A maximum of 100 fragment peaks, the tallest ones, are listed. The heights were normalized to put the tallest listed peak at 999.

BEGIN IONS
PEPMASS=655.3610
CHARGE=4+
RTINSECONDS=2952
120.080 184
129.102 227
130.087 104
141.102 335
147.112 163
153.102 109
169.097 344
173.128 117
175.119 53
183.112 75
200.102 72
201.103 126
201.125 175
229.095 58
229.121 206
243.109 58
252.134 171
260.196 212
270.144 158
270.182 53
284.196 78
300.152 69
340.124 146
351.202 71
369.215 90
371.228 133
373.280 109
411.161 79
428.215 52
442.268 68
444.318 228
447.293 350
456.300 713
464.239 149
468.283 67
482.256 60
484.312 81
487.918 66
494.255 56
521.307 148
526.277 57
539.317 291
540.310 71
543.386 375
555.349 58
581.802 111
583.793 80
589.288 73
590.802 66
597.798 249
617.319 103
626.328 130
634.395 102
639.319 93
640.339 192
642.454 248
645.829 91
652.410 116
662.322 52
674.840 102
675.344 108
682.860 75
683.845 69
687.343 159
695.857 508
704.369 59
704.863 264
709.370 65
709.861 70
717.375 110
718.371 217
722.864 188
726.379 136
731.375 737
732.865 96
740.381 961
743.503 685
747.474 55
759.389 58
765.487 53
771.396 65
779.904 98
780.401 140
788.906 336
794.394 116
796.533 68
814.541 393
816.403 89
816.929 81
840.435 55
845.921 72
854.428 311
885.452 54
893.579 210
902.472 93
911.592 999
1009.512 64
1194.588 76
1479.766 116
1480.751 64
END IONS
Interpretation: LDAQTSAHK(+57.02)GQLTAPMPATVVAILK (0.45); or LDAQTSAH(+57.02)KGQLTAPMPATVVAILK (0.25); or none of these (0.30)
Neutral mass: 2617.415 Da
Peak labels, assuming the first: 129.102: y1-H2O, 130.087: y1-NH3, 141.102: AP-CO internal, 147.112: y1, 169.097: AP internal, 200.102: AQ internal, 201.125: a2, 229.121: b2, 252.134: TAP-H2O internal, 260.196: y2, 270.144: TAP internal, 270.182: VVA internal, 284.196: VAI internal, 300.152: b3, 369.215: PATV internal, 371.228: ATVV internal, 373.280: y3, 428.215: b4, 444.318: y4, 447.293: y9-H2O²⁺, 456.300: y9²⁺, 468.283: PATVV internal, 526.277: b15³⁺, 539.317: PATVVA internal, 543.386: y5, 589.288: b11-NH3²⁺, 597.798: b11²⁺, 642.454: y6, 645.829: b12-NH3²⁺, 695.857: b13-H2O²⁺, 704.863: b13²⁺, 731.375: b14-H2O²⁺, 740.381: b14²⁺, 743.503: y7, 779.904: b15-H2O²⁺, 780.401: b15-NH3²⁺, 788.906: b15²⁺, 796.533: y8-H2O, 814.541: y8, 845.921: b16-NH3²⁺, 854.428: b16²⁺, 893.579: y9-H2O, 911.592: y9, 1009.512: b9, 1194.588: b11, 1479.766: b14

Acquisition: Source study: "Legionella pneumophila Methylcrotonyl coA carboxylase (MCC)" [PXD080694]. The study's record names Legionella pneumophila subsp. pneumophila and Legionella pneumophila subsp. pneumophila str. Philadelphia 1. Recorded for this sample: strain: Philadelphia 1 (ATCC 33152); extract: StrepXT affinity purification, SDS-PAGE gel band. Digested with trypsin. Spectra from Orbitrap Exploris 240.